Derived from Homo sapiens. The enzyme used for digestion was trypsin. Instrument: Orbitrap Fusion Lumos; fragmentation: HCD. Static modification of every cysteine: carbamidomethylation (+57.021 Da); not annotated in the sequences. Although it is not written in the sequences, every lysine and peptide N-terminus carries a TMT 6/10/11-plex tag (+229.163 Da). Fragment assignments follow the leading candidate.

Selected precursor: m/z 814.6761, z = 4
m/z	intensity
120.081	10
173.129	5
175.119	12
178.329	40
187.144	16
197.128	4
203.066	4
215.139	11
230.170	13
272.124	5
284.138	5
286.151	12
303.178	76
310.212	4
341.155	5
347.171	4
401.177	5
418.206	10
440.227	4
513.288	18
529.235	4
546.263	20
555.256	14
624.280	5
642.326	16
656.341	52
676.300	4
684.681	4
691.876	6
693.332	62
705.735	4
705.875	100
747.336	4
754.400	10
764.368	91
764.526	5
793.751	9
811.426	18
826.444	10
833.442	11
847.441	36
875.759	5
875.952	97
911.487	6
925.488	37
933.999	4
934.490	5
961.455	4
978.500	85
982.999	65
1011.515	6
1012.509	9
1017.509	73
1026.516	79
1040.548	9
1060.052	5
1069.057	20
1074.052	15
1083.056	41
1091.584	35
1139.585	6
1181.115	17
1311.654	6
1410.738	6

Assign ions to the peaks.
b11++ 705.875
b14++ 875.952
y6 764.368
y8 978.500
b17++ 1026.516
y2 303.178
b17-H2O++ 1017.509
b16++ 982.999
y5 693.332
b10++ 656.341
b18++ 1083.056
b15++ 925.488
b13++ 847.441
y9 1091.584
y4 546.263
b3 513.288
b20-H2O++ 1181.115
int(IT-CO) 187.144
b4 642.326
b18-H2O++ 1074.052
int(PWGVD) 555.256
tag ion 230.170
y1 175.119
y2-NH3 286.151
int(IT) 215.139
b12++ 754.400
immonium F 120.081
y3 418.206
b6 826.444
b8 1040.548
b11 1410.738
y3-NH3 401.177
int(GVD) 272.124
int(PW) 284.138
int(DS) 203.066
y5-NH3 676.300
y4-NH3 529.235
int(VP) 197.128
int(VPWG) 440.227
y5++ 347.171
y6-NH3 747.336

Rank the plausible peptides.
PADEIAVDRDVPWGVDSLITLAFQDQR
Confidence in the match: 99%

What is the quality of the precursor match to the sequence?
The theoretical m/z is 814.6766, which gives an error of -0.7 ppm.